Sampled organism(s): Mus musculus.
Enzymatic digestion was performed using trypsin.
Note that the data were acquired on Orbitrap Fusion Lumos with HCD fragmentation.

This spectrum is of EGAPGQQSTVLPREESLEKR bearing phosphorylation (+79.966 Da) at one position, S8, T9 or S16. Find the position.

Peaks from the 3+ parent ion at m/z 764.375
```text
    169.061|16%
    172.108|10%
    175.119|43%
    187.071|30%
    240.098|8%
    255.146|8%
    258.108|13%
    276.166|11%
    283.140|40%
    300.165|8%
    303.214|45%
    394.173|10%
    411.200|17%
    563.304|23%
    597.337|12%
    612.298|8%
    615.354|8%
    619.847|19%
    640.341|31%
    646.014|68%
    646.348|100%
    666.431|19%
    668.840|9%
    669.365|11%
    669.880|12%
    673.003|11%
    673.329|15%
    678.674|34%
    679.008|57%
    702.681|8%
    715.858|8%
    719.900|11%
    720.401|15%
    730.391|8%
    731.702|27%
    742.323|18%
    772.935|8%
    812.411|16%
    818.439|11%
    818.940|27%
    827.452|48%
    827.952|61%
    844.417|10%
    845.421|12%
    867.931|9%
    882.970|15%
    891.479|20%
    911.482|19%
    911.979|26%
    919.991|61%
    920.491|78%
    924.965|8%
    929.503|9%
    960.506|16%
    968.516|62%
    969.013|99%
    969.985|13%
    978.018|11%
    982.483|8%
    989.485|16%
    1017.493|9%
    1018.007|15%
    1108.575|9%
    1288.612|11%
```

EGAPGQQSTVLPREES[Phospho]LEKR, with S16 as the site. Judged by y9++ at 612.298 and y10++ at 668.840, the fit is to S16 and not to T9. Modification at S16 explains y9++ at 612.298 and y10++ at 668.840; modification at S8 does not.

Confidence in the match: very high, 99%
Fragment assignments: 169.061 b2-H2O; 175.119 y1; 187.071 b2; 240.098 b3-H2O; 258.108 b3; 283.140 int PGQ; 303.214 y2; 394.173 b5-H2O; 411.200 int PGQQ; 563.304 y9-H3PO4++; 612.298 y9++; 619.847 y10-H3PO4++; 668.840 y10++; 678.674 y17+++; 679.008 y17+++ isotope; 719.900 y12-H3PO4++; 720.401 y12-H3PO4++ isotope; 731.702 p-H3PO4+++; 812.411 y13++; 827.452 y14-H3PO4++; 827.952 y14-H3PO4++ isotope; 867.931 y14-NH3++; 891.479 y15-H3PO4++; 919.991 y16-H3PO4++; 920.491 y16-H3PO4++ isotope; 968.516 y17-H3PO4++; 969.013 y17-H3PO4++ isotope; 1017.493 y17++